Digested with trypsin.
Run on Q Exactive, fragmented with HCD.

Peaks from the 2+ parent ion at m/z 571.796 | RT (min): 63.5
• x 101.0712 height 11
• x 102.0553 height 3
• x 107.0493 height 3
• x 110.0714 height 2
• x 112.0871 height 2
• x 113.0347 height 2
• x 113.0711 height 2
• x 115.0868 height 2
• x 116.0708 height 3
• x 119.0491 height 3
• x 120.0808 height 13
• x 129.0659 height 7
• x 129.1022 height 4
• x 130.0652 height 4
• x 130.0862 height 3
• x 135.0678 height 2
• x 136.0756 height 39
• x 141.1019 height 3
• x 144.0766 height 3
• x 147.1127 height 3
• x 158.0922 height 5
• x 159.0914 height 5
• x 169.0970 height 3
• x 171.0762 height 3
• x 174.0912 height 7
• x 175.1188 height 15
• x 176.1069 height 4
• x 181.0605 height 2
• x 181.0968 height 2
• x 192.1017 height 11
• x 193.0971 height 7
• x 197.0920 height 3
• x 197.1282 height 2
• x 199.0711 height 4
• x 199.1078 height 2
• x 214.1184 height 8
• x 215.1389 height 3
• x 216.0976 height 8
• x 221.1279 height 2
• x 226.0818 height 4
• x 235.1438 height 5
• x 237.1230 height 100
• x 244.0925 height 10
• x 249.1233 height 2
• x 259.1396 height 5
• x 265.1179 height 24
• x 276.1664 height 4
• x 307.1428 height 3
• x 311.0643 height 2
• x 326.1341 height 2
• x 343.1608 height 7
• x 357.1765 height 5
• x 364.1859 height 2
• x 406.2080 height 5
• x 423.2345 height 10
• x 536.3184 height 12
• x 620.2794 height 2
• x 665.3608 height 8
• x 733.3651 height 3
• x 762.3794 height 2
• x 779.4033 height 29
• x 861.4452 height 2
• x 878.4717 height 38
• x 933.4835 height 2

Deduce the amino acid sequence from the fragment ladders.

Precursor: m/z 571.796; charge: 2+; neutral mass: 1141.577 Da.

y ladder, starting at 19.018 for water plus a proton, read from the C-terminus:
y1 175.1188: +156.1010 = R
y2 276.1664: +101.0476 = T
y3 423.2345: +147.0681 = F
y4 536.3184: +113.0839 = L/I
y5 665.3608: +129.0424 = E
y6 779.4033: +114.0425 = N
y7 878.4717: +99.0684 = V
Last y -> MH+ (whole peptide): 264.11 = a gap, perhaps T + Y

With a proton (1.007) as the starting point, the b ladder from the N-terminus reads:
b2 265.1179: +264.1106 = a gap, perhaps T + Y
b3 364.1859: +99.0680 = V

Result: <gap 264.1106>VNELFTR, incomplete where a mass is shown. Leu and Ile weigh the same, so both are written L.

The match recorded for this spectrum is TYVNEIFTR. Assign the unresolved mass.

The gap of 264.1106 is TY, calculated 264.111.
Whole peptide: calculated 1141.577 Da, measured 1141.577.

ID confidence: 99%
Assigned peaks: {"immonium E": 102.0553, "immonium R-NH3": 112.0871, "immonium F": 120.0808, "immonium Y": 136.0756, "y(1)-NH3": 158.0922, "y(1)": 175.1188, "int(VN)": 214.1184, "int(NE-CO)": 216.0976, "int(FT-CO)": 221.1279, "int(NE-H2O)": 226.0818, "a(2)": 237.1230, "int(NE)": 244.0925, "int(FT)": 249.1233, "y(2)-NH3": 259.1396, "b(2)": 265.1179, "y(2)": 276.1664, "int(VNE)": 343.1608, "int(NEI)": 357.1765, "b(3)": 364.1859, "y(3)-NH3": 406.2080, "y(3)": 423.2345, "y(4)": 536.3184, "y(5)": 665.3608, "y(6)-NH3": 762.3794, "y(6)": 779.4033, "y(7)-NH3": 861.4452, "y(7)": 878.4717}